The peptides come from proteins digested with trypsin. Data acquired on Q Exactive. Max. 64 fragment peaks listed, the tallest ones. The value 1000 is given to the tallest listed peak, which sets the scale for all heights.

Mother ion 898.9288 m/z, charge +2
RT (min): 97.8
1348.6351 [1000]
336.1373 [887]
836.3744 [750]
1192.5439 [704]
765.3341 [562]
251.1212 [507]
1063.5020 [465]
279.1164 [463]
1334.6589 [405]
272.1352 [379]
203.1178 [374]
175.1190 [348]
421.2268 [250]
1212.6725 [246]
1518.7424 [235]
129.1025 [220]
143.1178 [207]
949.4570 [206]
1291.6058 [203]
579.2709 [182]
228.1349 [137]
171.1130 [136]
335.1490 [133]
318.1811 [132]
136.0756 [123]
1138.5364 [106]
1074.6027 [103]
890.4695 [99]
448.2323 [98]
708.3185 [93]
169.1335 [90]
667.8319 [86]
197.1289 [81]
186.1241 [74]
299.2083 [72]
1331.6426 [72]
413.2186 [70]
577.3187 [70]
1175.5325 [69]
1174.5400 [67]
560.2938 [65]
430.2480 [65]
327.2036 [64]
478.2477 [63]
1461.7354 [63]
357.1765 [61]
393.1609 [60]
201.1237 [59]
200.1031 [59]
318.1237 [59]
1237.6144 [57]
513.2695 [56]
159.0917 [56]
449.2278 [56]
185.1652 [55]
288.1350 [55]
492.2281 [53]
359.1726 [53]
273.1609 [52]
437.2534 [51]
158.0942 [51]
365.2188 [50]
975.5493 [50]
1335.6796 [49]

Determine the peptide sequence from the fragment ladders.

In neutral form, the 2+ precursor at m/z 898.9288 has a mass of 1795.843 Da.

y ladder, starting at 19.018 for water plus a proton, read from the C-terminus:
y1 175.1190: +156.1012 = R
y2 335.1490: +160.0300 = C(+57.02)
y3 448.2323: +113.0833 = L/I
y4 579.2709: +131.0386 = M
y5 708.3185: +129.0476 = E
y6 765.3341: +57.0156 = G
y7 836.3744: +71.0403 = A
y8 949.4570: +113.0826 = L/I
y9 1063.5020: +114.0450 = N
y10 1192.5439: +129.0419 = E
y11 1291.6058: +99.0619 = V
y12 1348.6351: +57.0293 = G
y14 1518.7424: +170.1073 = possibly A + V, or G + L/I
From the last y ion up to MH+: 278.11 = possibly D + Y, or F + M

With a proton (1.007) as the starting point, the b ladder from the N-terminus reads:
b2 279.1164: +278.1091 = possibly D + Y, or F + M
b3 336.1373: +57.0209 = G

b 336.1373 plus y 1348.6351 differs from the neutral mass plus two protons by 113.09 = L/I

Result: <278.1091>GLGVENLAGEMLC[Carbamidomethyl]R, incomplete where a mass is shown. Leu and Ile weigh the same, so both are written L.

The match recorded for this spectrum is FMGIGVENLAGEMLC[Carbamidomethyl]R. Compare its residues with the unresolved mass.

FM accounts for the 278.1091 gap (calc. 278.109).
Calculated mass 1795.842 Da; observed 1795.843 Da.

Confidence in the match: near certain
Assignments:
143.1178 → internal GI-CO
158.0942 → y1-NH3+
171.1130 → internal GI
175.1190 → y1+
228.1349 → internal NL
251.1212 → a2+
279.1164 → b2+
318.1237 → b3-H2O+
327.2036 → internal GIGV
335.1490 → y2+
336.1373 → b3+
357.1765 → internal ENL
359.1726 → internal MGIG
448.2323 → y3+
579.2709 → y4+
708.3185 → y5+
765.3341 → y6+
836.3744 → y7+
949.4570 → y8+
1063.5020 → y9+
1174.5400 → y10-H2O+
1192.5439 → y10+
1291.6058 → y11+
1348.6351 → y12+
1518.7424 → y14+